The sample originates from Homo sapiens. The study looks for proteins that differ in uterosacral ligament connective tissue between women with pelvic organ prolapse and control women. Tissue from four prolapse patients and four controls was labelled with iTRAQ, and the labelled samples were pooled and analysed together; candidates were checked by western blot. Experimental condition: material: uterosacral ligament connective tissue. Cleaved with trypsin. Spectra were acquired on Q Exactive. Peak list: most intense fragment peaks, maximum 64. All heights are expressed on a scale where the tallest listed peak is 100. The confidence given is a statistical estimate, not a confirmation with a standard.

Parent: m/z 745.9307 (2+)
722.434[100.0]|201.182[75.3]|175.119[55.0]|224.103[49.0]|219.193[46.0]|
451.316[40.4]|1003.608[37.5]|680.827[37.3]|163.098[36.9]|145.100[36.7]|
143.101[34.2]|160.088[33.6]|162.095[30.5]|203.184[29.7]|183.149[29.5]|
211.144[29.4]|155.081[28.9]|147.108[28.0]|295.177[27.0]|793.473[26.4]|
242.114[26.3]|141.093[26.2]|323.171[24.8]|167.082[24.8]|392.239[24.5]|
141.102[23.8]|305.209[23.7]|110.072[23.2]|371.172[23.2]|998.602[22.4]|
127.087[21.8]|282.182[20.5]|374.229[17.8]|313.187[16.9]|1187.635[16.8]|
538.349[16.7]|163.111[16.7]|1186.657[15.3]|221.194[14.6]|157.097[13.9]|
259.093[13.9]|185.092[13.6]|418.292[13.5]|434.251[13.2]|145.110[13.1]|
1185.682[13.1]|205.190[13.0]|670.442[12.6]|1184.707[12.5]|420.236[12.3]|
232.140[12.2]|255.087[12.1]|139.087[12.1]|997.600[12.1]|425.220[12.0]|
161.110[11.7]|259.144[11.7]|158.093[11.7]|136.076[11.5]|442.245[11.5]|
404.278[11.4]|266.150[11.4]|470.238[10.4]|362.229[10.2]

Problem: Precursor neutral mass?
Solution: The expression (m/z − 1.00728) × 2 evaluates to 1489.847 Da.

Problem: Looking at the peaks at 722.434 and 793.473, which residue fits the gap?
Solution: Observed difference: 71.039. Matching residue: alanine (A). Residue mass: 71.037.

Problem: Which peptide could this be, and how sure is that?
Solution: GPSVFPLAPSSK(+304.21)
Confidence: 99%

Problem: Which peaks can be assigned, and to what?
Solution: 722.434 -> y4, 224.103 -> b3-H2O, 451.316 -> y1, 1003.608 -> y7, 155.081 -> b2, 793.473 -> y5, 242.114 -> b3, 323.171 -> b4-H2O, 127.087 -> a2, 282.182 -> PLA internal, 538.349 -> y2, 470.238 -> b5-H2O

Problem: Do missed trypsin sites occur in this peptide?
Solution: Missed sites: 0.

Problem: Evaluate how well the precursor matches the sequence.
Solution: The theoretical m/z is 745.9296, which gives an error of +1.4 ppm.